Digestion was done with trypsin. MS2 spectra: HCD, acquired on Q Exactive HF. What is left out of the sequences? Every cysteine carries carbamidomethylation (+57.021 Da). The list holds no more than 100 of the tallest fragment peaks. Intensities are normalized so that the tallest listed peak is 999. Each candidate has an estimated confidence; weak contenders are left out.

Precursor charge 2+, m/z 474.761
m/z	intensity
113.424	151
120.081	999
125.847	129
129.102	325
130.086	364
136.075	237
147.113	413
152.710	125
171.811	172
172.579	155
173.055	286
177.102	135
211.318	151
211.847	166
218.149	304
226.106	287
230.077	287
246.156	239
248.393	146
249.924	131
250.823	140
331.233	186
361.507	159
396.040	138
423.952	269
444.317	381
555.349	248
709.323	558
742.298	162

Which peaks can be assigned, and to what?
y1: 147.113
y2: 218.149
y3: 331.233
y4: 444.317
b2: 173.055
b3: 230.077
y1-H2O: 129.102
y1-NH3: 130.086
y5-NH3: 555.349
immonium F: 120.081

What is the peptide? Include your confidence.
DGGFQLLAK
Probability: 99%

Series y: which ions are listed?
y1, y2, y3 and y4.

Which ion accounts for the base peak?
The ion at m/z 120.081 is immonium F, corresponding to the immonium ion of phenylalanine.

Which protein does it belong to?
SOUL heme-binding family protein (SOUL-1, F4IRX7, Arabidopsis thaliana), residues 80 to 88; number of other genes with the same peptide: 1.

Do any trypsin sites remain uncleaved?
None.